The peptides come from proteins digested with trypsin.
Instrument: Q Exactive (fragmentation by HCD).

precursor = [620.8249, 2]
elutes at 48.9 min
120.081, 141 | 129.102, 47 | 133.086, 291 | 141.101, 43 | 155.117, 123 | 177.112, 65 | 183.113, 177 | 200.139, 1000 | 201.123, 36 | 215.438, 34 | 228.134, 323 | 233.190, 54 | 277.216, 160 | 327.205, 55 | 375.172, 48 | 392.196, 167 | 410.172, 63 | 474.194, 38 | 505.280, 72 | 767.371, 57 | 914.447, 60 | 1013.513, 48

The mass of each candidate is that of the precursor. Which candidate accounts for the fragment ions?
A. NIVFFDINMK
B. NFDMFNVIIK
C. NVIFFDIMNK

Option A.

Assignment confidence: 0.99
Peak labels: a2 (200.139); b2 (228.134); y3 (392.196); immonium F (120.081); y4 (505.280); internal FFD (410.172); y7 (914.447); y6 (767.371); b3 (327.205); y3-NH3 (375.172); y8 (1013.513); y1-H2O (129.102)